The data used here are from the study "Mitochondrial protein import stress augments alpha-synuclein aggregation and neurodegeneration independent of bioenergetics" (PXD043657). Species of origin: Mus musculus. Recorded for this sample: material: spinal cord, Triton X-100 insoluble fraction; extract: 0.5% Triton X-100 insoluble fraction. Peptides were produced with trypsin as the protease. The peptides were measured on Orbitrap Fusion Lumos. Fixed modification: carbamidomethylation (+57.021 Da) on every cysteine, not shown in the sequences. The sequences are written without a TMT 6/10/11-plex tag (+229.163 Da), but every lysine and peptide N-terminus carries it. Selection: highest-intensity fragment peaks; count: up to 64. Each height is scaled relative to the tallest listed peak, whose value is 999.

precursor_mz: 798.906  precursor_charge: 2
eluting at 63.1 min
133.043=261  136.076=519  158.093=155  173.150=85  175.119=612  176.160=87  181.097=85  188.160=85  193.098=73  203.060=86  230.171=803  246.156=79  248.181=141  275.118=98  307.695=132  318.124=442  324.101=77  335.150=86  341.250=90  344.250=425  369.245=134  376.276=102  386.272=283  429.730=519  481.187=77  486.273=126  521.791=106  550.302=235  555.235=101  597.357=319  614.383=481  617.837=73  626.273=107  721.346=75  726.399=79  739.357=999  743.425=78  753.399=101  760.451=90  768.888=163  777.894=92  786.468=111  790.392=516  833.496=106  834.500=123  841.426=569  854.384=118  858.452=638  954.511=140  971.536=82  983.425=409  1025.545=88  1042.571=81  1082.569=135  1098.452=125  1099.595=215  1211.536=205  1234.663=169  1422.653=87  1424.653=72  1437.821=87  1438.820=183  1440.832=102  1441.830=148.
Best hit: RLDEDLAGYCR
Probability: 99%
PTMs: only the fixed ones
Elemental formula: C64[13C]4H110N19[15N]O22S
Calculated monoisotopic mass: 1595.7929 Da
Intensity explained: 74%
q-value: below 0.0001
Protein match: 2',3'-cyclic-nucleotide 3'-phosphodiesterase (Cnp, P16330)
Annotation:
m/z 739.357: y6
m/z 230.171: cleaved tag
m/z 858.452: b5
m/z 175.119: y1
m/z 841.426: b5-NH3
m/z 136.076: Y immonium
m/z 429.730: b5^2+
m/z 790.392: precursor-NH3^2+
m/z 614.383: b3
m/z 318.124: y2-NH3
m/z 983.425: y8
m/z 597.357: b3-NH3
m/z 386.272: b1
m/z 133.043: C(cam) immonium
m/z 550.302: b8^2+
m/z 1099.595: b8
m/z 1211.536: y10
m/z 158.093: y1-NH3
m/z 954.511: b6-NH3
m/z 1082.569: b8-NH3
m/z 486.273: b6^2+
m/z 1098.452: y9
m/z 854.384: y7
m/z 626.273: y5
m/z 521.791: b7^2+
m/z 555.235: y4
m/z 1025.545: b7-NH3
m/z 335.150: y2
m/z 971.536: b6
m/z 1042.571: b7
m/z 726.399: b4-NH3
m/z 743.425: b4
m/z 324.101: int. YC
m/z 481.187: y3-NH3